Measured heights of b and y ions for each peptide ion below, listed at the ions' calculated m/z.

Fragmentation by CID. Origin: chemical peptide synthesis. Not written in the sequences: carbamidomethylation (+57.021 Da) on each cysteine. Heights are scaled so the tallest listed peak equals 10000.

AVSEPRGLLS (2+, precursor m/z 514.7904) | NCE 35
BEGIN PEAKS
	171.1128 | 1600 b2
	219.1339 | 800 y2
	258.1448 | 500 b3
	321.7003 | 300 y6(2+)
	387.1874 | 1200 b4
	389.2395 | 100 y4
	405.7271 | 500 b8(2+)
	429.7376 | 7002 y8(2+)
	462.2691 | 7202 b9(2+)
	479.2718 | 400 y9(2+)
	484.2402 | 700 b5
	640.3413 | 400 b6
	642.3933 | 7402 y6
	771.4359 | 1100 y7
	810.4468 | 2100 b8
	858.4680 | 10000 y8
	923.5309 | 1600 b9
END PEAKS

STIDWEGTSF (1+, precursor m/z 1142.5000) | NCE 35
BEGIN PEAKS
	411.1874 | 137 y4
	417.1980 | 274 b4
	540.2300 | 2466 y5
	603.2773 | 1644 b5
	726.3093 | 3425 y6
	732.3199 | 4795 b6
	789.3414 | 2054 b7
	841.3363 | 1781 y7
	890.3890 | 7124 b8
	954.4203 | 959 y8
	977.4211 | 10000 b9
END PEAKS

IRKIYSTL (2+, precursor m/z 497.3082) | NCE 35
BEGIN PEAKS
	233.1496 | 2200 y2
	270.1924 | 800 b2
	320.1816 | 600 y3
	337.7210 | 400 b5(2+)
	362.7156 | 400 y6(2+)
	381.2371 | 4800 b6(2+)
	398.2874 | 1100 b3
	431.7609 | 10000 b7(2+)
	440.7662 | 8901 y7(2+)
	483.2449 | 2000 y4
	511.3715 | 1700 b4
	596.3290 | 200 y5
	674.4348 | 2700 b5
	724.4240 | 800 y6
	761.4669 | 1899 b6
	862.5145 | 700 b7
	880.5251 | 400 y7
END PEAKS

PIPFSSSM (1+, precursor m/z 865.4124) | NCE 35
BEGIN PEAKS
	411.1544 | 200 y4
	455.2653 | 200 b4
	542.2973 | 200 b5
	629.3293 | 500 b6
	655.2756 | 10000 y6
	716.3614 | 700 b7
END PEAKS

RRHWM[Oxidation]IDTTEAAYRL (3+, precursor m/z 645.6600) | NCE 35
BEGIN PEAKS
	506.2507 | 7998 b7(2+)
	522.3035 | 667 y4
	593.3406 | 2666 y5
	636.3477 | 2666 b4
	671.8197 | 667 b10(2+)
	722.3832 | 1333 y6
	742.8568 | 2000 b12(2+)
	811.8852 | 2000 y13(2+)
	823.4308 | 1333 y7
	824.3884 | 1333 b13(2+)
	924.4785 | 10000 y8
	1039.5055 | 667 y9
END PEAKS

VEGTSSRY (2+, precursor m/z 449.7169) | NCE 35
BEGIN PEAKS
	182.0812 | 300 y1
	229.1183 | 4299 b2
	286.1397 | 300 b3
	359.1799 | 1000 b7(2+)
	387.1874 | 600 b4
	400.1827 | 300 y7(2+)
	425.2143 | 500 y3
	512.2463 | 1600 y4
	613.2940 | 500 y5
	670.3155 | 10000 y6
	717.3526 | 400 b7
	799.3581 | 600 y7
END PEAKS

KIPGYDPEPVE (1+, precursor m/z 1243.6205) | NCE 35
BEGIN PEAKS
	570.2770 | 2100 y5
	674.3508 | 3899 b6
	685.3039 | 300 y6
	900.4462 | 1600 b8
	1002.4415 | 10000 y9
	1096.5674 | 1600 b10
	1115.5255 | 1200 y10
END PEAKS

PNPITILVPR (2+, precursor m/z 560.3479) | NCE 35
BEGIN PEAKS
	175.1190 | 400 y1
	212.1030 | 3799 b2
	272.1717 | 1200 y2
	309.1557 | 300 b3
	371.2401 | 1600 y3
	406.2737 | 200 y7(2+)
	422.2398 | 1100 b4
	454.8000 | 2400 y8(2+)
	484.3242 | 1700 y4
	511.8215 | 800 y9(2+)
	523.2875 | 500 b5
	597.4083 | 1200 y5
	636.3715 | 800 b6
	698.4559 | 2900 y6
	749.4556 | 1000 b7
	811.5400 | 300 y7
	848.5240 | 500 b8
	908.5928 | 10000 y8
END PEAKS

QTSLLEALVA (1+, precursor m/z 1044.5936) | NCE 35
BEGIN PEAKS
	615.3712 | 400 y6
	672.3563 | 200 b6
	728.4553 | 1000 y7
	743.3934 | 800 b7
	856.4775 | 3701 b8
	955.5459 | 10000 b9
END PEAKS

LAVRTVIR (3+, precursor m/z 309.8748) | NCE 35
BEGIN PEAKS
	175.1190 | 395 y1
	185.1284 | 1842 b2
	271.1765 | 132 b5(2+)
	288.2030 | 789 y2
	322.7137 | 395 y5(2+)
	372.2480 | 10000 y6(2+)
	387.2714 | 132 y3
	407.7665 | 9473 y7(2+)
END PEAKS

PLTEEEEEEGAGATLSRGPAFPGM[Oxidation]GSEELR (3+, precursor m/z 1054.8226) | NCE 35
BEGIN PEAKS
	312.1918 | 213 b3
	317.1638 | 213 y5(2+)
	417.2456 | 213 y3
	441.2344 | 425 b4
	496.2293 | 532 y9(2+)
	546.2882 | 106 y4
	569.7635 | 425 y10(2+)
	570.2770 | 958 b5
	605.2820 | 106 y11(2+)
	633.3203 | 106 y5
	653.8085 | 425 y12(2+)
	682.3192 | 532 y13(2+)
	690.3417 | 319 y6
	699.3196 | 1383 b6
	760.3698 | 745 y14(2+)
	803.8857 | 1595 y15(2+)
	828.3622 | 1702 b7
	860.4278 | 2340 y16(2+)
	894.3986 | 638 y8
	900.4183 | 1489 b17(2+)
	910.9516 | 2021 y17(2+)
	928.9291 | 851 b18(2+)
	946.4702 | 2234 y18(2+)
	957.4047 | 1489 b8
	974.9809 | 4043 y19(2+)
	977.4554 | 425 b19(2+)
	991.4513 | 8403 y9
	1010.4995 | 3086 y20(2+)
	1012.9740 | 2340 b20(2+)
	1039.0103 | 9683 y21(2+)
	1086.4474 | 4255 b9
	1103.5315 | 5107 y22(2+)
	1135.0345 | 532 b22(2+)
	1138.5198 | 1489 y10
	1143.4688 | 851 b10
	1163.5453 | 319 b23(2+)
	1168.0527 | 4788 y23(2+)
	1209.5569 | 319 y11
	1214.5059 | 1809 b11
	1232.5741 | 4680 y24(2+)
	1237.0630 | 425 b24(2+)
	1265.5737 | 958 b25(2+)
	1271.5273 | 1383 b12
	1297.0953 | 5532 y25(2+)
	1306.6096 | 532 y12
	1309.0897 | 106 b26(2+)
	1342.5645 | 638 b13
	1361.6167 | 4893 y26(2+)
	1363.6311 | 1277 y13
	1373.6111 | 532 b27(2+)
	1426.1379 | 2021 y27(2+)
	1438.1323 | 425 b28(2+)
	1443.6122 | 425 b14
	1476.6619 | 10000 y28(2+)
	1494.6744 | 1064 b29(2+)
	1519.7322 | 106 y14
	1533.2039 | 638 y29(2+)
	1556.6963 | 319 b15
	1799.8293 | 213 b17
	1856.8508 | 106 b18
END PEAKS

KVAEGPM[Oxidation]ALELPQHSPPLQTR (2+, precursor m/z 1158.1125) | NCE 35
BEGIN PEAKS
	614.3621 | 500 y5
	711.4148 | 10000 y6
	798.4468 | 4500 y7
	913.4811 | 1500 b9
	935.5057 | 2500 y8
	944.4909 | 3501 y17(2+)
	1042.5238 | 1500 b10
	1044.5308 | 2000 y19(2+)
	1063.5643 | 500 y9
	1094.0649 | 2000 y20(2+)
	1160.6171 | 2500 y10
	1273.7012 | 5498 y11
	1380.7191 | 500 b13
	1402.7438 | 2500 y12
	1515.8278 | 1500 y13
	1517.7781 | 2500 b14
	1586.8649 | 2000 y14
	1604.8101 | 5498 b15
	1830.9531 | 1000 y16
	1887.9745 | 1000 y17
END PEAKS